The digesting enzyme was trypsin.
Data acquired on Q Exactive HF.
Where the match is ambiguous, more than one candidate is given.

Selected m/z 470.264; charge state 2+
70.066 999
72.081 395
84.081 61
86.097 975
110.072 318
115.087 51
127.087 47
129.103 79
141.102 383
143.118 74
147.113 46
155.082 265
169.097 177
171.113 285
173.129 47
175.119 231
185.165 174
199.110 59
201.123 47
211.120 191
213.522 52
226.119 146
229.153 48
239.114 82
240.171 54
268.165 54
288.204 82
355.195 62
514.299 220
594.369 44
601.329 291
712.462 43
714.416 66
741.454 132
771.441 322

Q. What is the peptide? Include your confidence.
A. APGLSPELR, probability 90%

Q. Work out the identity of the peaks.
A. {"175.119": "y1", "288.204": "y2", "514.299": "y4", "601.329": "y5", "714.416": "y6", "771.441": "y7", "169.097": "b2", "226.119": "b3", "141.102": "a2", "127.087": "int. PG-CO", "143.118": "int. GL-CO", "155.082": "int. PG", "171.113": "int. GL", "173.129": "int. LS-CO", "201.123": "int. LS", "268.165": "int. PGL", "355.195": "int. PGLS", "70.066": "P immonium", "86.097": "L/I immonium"}

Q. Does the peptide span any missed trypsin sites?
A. Missed cleavages: none.

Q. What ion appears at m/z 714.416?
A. That's y6 at m/z 714.416, in other words the last 6 residues (LSPELR), charge 1+.